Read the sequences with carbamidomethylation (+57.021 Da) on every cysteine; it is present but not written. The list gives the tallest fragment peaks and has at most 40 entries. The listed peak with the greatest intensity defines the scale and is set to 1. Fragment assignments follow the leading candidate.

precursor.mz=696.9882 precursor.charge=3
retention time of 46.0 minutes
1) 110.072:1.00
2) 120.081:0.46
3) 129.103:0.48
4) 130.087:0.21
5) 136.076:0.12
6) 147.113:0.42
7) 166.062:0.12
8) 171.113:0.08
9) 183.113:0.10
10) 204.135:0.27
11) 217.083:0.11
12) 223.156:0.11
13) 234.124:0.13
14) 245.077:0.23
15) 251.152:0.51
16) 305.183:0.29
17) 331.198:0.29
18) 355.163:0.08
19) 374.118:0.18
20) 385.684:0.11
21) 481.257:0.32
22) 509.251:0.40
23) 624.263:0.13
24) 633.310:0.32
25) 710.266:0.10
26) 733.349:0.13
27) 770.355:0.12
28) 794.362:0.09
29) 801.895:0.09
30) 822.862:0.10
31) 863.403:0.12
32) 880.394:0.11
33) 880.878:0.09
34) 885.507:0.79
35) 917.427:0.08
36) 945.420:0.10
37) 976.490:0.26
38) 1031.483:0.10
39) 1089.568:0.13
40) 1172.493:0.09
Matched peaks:
147.11  y1 +K
331.20  y3 +PS
633.31  y6 +GMN
770.36  y7 +H
385.68  y7²⁺
917.43  y8 +F
1031.48  y9 +N
733.35  y13²⁺
245.08  b2 +DE
374.12  b3 +E
624.26  b5 +LH
822.86  b14²⁺
129.10  y1-H2O
130.09  y1-NH3
217.08  a2
223.16  int LH-CO
251.15  int LH
110.07  H immonium
120.08  F immonium
136.08  Y immonium
Putative peptide: DEELHYASLNFHGMNPSK - 0.99
Mods: none
Elemental formula: C91H133N25O30S
Precursor mass error: +2.7 ppm
Explained intensity: 58%
Bond coverage: 10 of 17
Protein: Myeloid cell surface antigen CD33 (CD33, P20138)
Precursor neutral mass: 2087.943 Da
Stretches of unproven order: D1-E2, L4-H5, Y6-L9, G13-M14, P16-S17

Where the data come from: The biological material was derived from Homo sapiens. Note that fragmentation was by HCD.